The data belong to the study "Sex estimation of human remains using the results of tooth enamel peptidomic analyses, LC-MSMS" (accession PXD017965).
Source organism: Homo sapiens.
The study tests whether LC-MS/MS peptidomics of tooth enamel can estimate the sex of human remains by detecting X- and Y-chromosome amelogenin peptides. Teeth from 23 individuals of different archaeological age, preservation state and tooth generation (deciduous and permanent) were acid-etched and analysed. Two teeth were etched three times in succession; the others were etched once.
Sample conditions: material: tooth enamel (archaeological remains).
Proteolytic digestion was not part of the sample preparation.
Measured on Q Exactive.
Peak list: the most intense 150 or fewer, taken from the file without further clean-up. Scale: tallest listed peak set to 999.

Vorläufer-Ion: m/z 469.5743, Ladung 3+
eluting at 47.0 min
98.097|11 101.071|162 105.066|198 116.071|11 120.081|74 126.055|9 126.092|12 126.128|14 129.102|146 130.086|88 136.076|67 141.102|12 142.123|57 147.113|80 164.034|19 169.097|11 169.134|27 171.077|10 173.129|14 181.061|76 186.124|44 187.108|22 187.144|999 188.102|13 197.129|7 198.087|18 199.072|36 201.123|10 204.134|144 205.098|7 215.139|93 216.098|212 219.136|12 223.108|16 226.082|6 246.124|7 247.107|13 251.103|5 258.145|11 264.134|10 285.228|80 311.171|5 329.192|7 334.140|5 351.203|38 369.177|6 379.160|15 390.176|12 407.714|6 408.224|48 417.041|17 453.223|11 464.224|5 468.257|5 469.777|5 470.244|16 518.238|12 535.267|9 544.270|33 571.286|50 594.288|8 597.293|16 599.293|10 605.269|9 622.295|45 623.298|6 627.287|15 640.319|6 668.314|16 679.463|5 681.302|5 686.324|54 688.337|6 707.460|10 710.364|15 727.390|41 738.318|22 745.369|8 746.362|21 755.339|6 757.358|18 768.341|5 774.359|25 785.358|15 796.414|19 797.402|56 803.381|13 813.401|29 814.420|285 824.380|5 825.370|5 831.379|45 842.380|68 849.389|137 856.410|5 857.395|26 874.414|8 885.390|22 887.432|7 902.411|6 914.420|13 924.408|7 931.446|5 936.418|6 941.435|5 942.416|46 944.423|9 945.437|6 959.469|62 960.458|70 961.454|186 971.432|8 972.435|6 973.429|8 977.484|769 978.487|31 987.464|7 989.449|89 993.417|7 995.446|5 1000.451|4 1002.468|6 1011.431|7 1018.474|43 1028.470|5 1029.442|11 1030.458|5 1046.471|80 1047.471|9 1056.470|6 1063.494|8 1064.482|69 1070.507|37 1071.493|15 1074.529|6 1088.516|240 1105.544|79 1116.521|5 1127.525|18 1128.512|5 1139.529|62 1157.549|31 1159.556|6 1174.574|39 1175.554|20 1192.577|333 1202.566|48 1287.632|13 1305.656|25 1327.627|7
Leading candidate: TLSQYSRYGFGK
Conf.: very strong, 99%
PTMs: none
Intensity explained: 66%
Backbone bonds with an ion: 11 of 11
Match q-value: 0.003
Species: Homo sapiens
Order not fixed by the main ion series: none
Fragment matches: 147.11: y1+, 204.13: y2+, 351.20: y3+, 408.22: y4+, 571.29: y5+, 727.39: y6+, 814.42: y7+, 407.71: y7++, 977.48: y8+, 1105.54: y9+, 1192.58: y10+, 1305.66: y11+, 215.14: b2+, 129.10: y1-H2O+, 130.09: y1-NH3+, 186.12: y2-H2O+, 187.11: y2-NH3+, 710.36: y6-NH3+, 796.41: y7-H2O+, 797.40: y7-NH3+, 959.47: y8-H2O+, 960.46: y8-NH3+, 1088.52: y9-NH3+, 544.27: y9-H2O++, 1174.57: y10-H2O+, 1175.55: y10-NH3+, 197.13: b2-H2O+, 622.30: b11-NH3++, 187.14: a2+, 173.13: int(LS-CO), 188.10: int(SQ-CO), 198.09: int(SQ-H2O), 201.12: int(LS), 205.10: int(GF), 216.10: int(SQ), 223.11: int(YS-CO), 251.10: int(YS), 379.16: int(SQY), 464.22: int(SRYG), 101.07: imm. Q, 120.08: imm. F, 136.08: imm. Y, 978.49: y8+ isotope